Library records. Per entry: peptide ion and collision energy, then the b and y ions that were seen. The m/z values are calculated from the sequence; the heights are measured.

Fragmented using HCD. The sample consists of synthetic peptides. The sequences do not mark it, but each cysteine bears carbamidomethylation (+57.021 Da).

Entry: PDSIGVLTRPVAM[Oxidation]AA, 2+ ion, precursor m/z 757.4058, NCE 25
• 161.092(414) = y2
• 213.087(3052) = b2
• 300.119(4993) = b3
• 308.127(1488) = y3
• 379.165(1367) = y4
• 413.203(3455) = b4
• 470.225(1888) = b5
• 569.293(4509) = b6
• 575.286(3882) = y6
• 603.846(751) = b12²⁺
• 651.366(309) = y13²⁺
• 677.363(5503) = b13²⁺
• 682.377(2195) = b7
• 712.882(5518) = b14²⁺
• 731.387(2340) = y7
• 783.425(951) = b8
• 832.435(6602) = y8
• 939.526(4390) = b9
• 945.519(9727) = y9
• 1044.587(2485) = y10
• 1101.609(10000) = y11
• 1135.647(1639) = b11
• 1206.684(1155) = b12
• 1214.693(1277) = y12
• 1301.725(1398) = y13
• 1416.752(540) = y14

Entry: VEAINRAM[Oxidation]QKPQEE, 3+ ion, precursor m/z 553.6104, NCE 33
• 148.060(1006) = y1
• 229.118(5352) = b2
• 277.103(104) = y2
• 300.155(1022) = b3
• 342.195(31) = b6²⁺
• 405.162(206) = y3
• 413.239(37) = b4
• 502.214(4609) = y4
• 566.774(218) = y9²⁺
• 623.796(1764) = y10²⁺
• 630.309(490) = y5
• 680.338(1833) = y11²⁺
• 683.383(88) = b6
• 715.856(10000) = y12²⁺
• 754.421(147) = b7
• 758.368(172) = y6
• 780.378(4590) = y13²⁺
• 905.403(69) = y7
• 1246.584(37) = y10

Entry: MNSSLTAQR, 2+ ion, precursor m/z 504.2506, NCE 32
• 175.119(1835) = y1
• 246.091(3877) = b2
• 303.178(602) = y2
• 333.123(1171) = b3
• 374.215(2351) = y3
• 381.709(151) = y7²⁺
• 420.155(145) = b4
• 438.730(137) = y8²⁺
• 475.262(7666) = y4
• 588.346(6221) = y5
• 675.378(4482) = y6
• 762.410(10000) = y7
• 876.453(4551) = y8

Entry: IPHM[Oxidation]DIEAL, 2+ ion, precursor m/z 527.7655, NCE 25
• 132.102(6826) = y1
• 203.139(8276) = y2
• 211.144(116) = b2
• 305.636(431) = b5²⁺
• 332.182(522) = y3
• 362.178(561) = b6²⁺
• 426.700(3560) = b7²⁺
• 445.266(46) = y4
• 462.218(5693) = b8²⁺
• 471.223(143) = y8²⁺
• 495.238(170) = b4
• 610.265(1509) = b5
• 723.349(2783) = b6
• 844.387(77) = y7
• 852.392(10000) = b7
• 923.429(8921) = b8
• 941.440(464) = y8

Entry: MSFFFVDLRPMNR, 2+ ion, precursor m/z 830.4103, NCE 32
• 175.119(1440) = y1
• 219.080(605) = b2
• 289.162(129) = y2
• 366.148(1127) = b3
• 393.724(10000) = y6²⁺
• 420.202(110) = y3
• 451.237(338) = y7²⁺
• 500.771(139) = y8²⁺
• 513.217(494) = b4
• 517.255(2793) = y4
• 574.306(441) = y9²⁺
• 647.840(533) = y10²⁺
• 660.285(275) = b5
• 673.356(166) = y5
• 721.374(690) = y11²⁺
• 743.354(84) = b12²⁺
• 759.353(113) = b6
• 764.890(483) = y12²⁺
• 786.440(2125) = y6
• 874.380(652) = b7
• 901.467(316) = y7
• 1000.536(159) = y8
• 1143.566(751) = b9
• 1147.604(187) = y9
• 1294.672(84) = y10
• 1441.741(71) = y11
• 1485.702(578) = b12

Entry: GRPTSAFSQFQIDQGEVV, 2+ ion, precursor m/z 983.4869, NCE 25
• 118.086(192) = y1
• 214.130(1974) = b2
• 217.155(1606) = y2
• 403.219(572) = y4
• 412.230(409) = b4
• 499.262(468) = b5
• 531.277(1173) = y5
• 540.267(360) = b10²⁺
• 570.299(1331) = b6
• 604.296(1350) = b11²⁺
• 646.304(1647) = y6
• 660.838(1141) = b12²⁺
• 717.368(3289) = b7
• 718.352(1864) = b13²⁺
• 759.388(862) = y7
• 782.381(2966) = b14²⁺
• 804.400(1437) = b8
• 810.892(3079) = b15²⁺
• 875.413(10000) = b16²⁺
• 887.447(781) = y8
• 924.947(6660) = b17²⁺
• 932.458(3384) = b9
• 1034.515(748) = y9
• 1079.527(2949) = b10
• 1162.574(258) = y10
• 1207.585(3616) = b11
• 1249.606(303) = y11
• 1320.670(5786) = b12
• 1435.696(2308) = b13
• 1563.755(1083) = b14
• 1620.776(270) = b15
• 1749.819(559) = b16
• 1752.844(308) = y16

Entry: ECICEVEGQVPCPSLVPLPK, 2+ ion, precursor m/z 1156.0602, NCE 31
• 147.113(338) = y1
• 244.166(6860) = y2
• 290.081(4746) = b2
• 357.250(403) = y3
• 403.165(2020) = b3
• 454.302(9663) = y4
• 553.371(1768) = y5
• 563.195(1096) = b4
• 666.455(303) = y6
• 692.238(1368) = b5
• 791.306(1377) = b6
• 850.540(1951) = y8
• 920.349(645) = b7
• 977.370(362) = b8
• 1010.570(338) = y9
• 1105.429(939) = b9
• 1107.623(10000) = y10
• 1204.497(870) = b10
• 1206.692(2169) = y11
• 1334.750(288) = y12
• 1391.771(1831) = y13
• 1520.814(1694) = y14
• 1619.883(626) = y15
• 1748.925(285) = y16
• 1908.956(184) = y17

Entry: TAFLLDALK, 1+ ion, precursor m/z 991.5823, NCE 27
• 320.160(4526) = b3
• 331.234(3911) = y3
• 433.245(3284) = b4
• 446.261(4766) = y4
• 559.345(4236) = y5
• 661.356(3271) = b6
• 672.429(2559) = y6
• 732.393(10000) = b7
• 819.497(2070) = y7
• 845.477(5742) = b8

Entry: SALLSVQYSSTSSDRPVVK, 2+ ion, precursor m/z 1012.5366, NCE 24
• 147.113(1497) = y1
• 272.160(8389) = b3
• 385.245(3704) = b4
• 442.302(2690) = y4
• 472.277(1990) = b5
• 571.345(1552) = b6
• 598.404(8413) = y5
• 776.902(2900) = y14²⁺
• 820.418(7856) = y15²⁺
• 862.467(1630) = b8
• 876.960(6704) = y16²⁺
• 887.495(3127) = y8
• 889.950(1508) = b17²⁺
• 933.502(4463) = y17²⁺
• 939.484(3433) = b18²⁺
• 988.542(2949) = y9
• 1075.574(3989) = y10
• 1162.606(9463) = y11
• 1325.670(9526) = y12
• 1426.670(3733) = b14
• 1453.728(10000) = y13
• 1552.797(3606) = y14
• 1582.771(2192) = b15
• 1639.829(8442) = y15

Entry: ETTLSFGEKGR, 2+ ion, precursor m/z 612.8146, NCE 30
• 175.119(669) = y1
• 231.098(727) = b2
• 232.140(620) = y2
• 332.145(1311) = b3
• 347.188(143) = y6²⁺
• 360.235(1188) = y3
• 390.704(1665) = y7²⁺
• 445.229(129) = b4
• 447.246(1459) = y8²⁺
• 489.278(589) = y4
• 497.769(2751) = y9²⁺
• 546.299(3752) = y5
• 548.293(1459) = y10²⁺
• 693.368(4519) = y6
• 780.400(10000) = y7
• 893.484(2798) = y8
• 994.532(2595) = y9

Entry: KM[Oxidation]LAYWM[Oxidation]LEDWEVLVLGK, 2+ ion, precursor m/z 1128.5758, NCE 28
• 204.134(5767) = y2
• 317.218(10000) = y3
• 389.222(2017) = b3
• 416.287(7178) = y4
• 460.259(6724) = b4
• 529.371(2664) = y5
• 623.322(7134) = b5
• 628.439(1847) = y6
• 724.379(6128) = y12²⁺
• 814.860(6187) = b12²⁺
• 864.394(8955) = b13²⁺
• 920.936(6592) = b14²⁺
• 943.561(1793) = y8
• 1187.631(1766) = y10
• 1313.590(1683) = b10
• 1447.750(2080) = y12